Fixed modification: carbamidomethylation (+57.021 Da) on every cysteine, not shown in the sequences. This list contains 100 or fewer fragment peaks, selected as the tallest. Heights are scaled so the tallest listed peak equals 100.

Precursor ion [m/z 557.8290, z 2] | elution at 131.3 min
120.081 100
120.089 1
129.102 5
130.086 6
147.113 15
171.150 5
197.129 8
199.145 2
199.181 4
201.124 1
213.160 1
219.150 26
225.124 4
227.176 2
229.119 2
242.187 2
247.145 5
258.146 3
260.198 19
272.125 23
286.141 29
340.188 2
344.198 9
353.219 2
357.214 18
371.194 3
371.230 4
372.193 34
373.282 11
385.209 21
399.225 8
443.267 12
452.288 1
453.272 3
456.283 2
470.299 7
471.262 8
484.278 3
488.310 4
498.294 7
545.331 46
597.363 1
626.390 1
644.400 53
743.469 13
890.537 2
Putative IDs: {"(-17.03)-QLFVVGDLIK": 0.99}
Mods: cyclisation to pyroglutamate on the N-terminus | Theoretical neutral mass: 1113.6434 Da | Protein: Large ribosomal subunit protein uL4 (rplD, Q8RIF6) | Position in protein: 152-161 | Measured neutral mass: 1113.643 Da
Explained peaks:
imm F	120.081
y1-H2O	129.102
y1-NH3	130.086
y1	147.113
VV-CO internal	171.150
a2	197.129
VV internal	199.145
LI-CO internal	199.181
DL-CO internal	201.124
FV-CO internal	219.150
b2	225.124
LI internal	227.176
DL internal	229.119
y2-H2O	242.187
FV internal	247.145
y2	260.198
VGD internal	272.125
GDL internal	286.141
a3	344.198
VVGD internal	371.194
b3	372.193
y3	373.282
VGDL internal	385.209
GDLI internal	399.225
a4	443.267
y4-H2O	470.299
b4	471.262
y4	488.310
y5	545.331
y6-H2O	626.390
y6	644.400
y7	743.469
y8	890.537

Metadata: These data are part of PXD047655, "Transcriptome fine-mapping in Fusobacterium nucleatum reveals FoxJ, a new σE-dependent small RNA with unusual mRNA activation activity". Species of origin: Fusobacterium nucleatum subsp. nucleatum ATCC 23726. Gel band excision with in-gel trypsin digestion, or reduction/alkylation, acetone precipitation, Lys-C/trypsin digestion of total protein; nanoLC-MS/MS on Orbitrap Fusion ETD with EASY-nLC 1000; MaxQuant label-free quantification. The sample: strain: ATCC 23726; material: cells; genome: NZ_CP028109.1. The digestion used trypsin. Fragmentation by HCD; spectra measured on Orbitrap Fusion.